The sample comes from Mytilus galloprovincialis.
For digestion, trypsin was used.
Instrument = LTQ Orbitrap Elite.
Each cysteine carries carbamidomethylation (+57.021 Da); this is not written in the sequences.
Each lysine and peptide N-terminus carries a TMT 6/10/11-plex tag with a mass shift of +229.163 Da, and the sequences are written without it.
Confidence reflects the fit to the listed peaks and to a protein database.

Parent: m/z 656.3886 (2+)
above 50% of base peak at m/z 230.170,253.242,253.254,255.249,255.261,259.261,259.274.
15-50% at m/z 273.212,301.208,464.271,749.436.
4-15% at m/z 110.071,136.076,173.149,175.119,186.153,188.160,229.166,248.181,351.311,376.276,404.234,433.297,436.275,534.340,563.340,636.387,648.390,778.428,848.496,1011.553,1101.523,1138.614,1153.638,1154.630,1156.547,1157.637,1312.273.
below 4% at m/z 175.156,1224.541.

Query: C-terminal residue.
K, that is, lysine.

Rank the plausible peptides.
1) AYVTNTGK, probability 99%

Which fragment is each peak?
imm Y at 136.076, tag ion at 230.170, a1 at 273.212, b1 at 301.208, y1 at 376.276, y2 at 433.297, a2 at 436.275, b2 at 464.271, y3 at 534.340, b3 at 563.340, y4 at 648.390, y5 at 749.436, b5 at 778.428, y6 at 848.496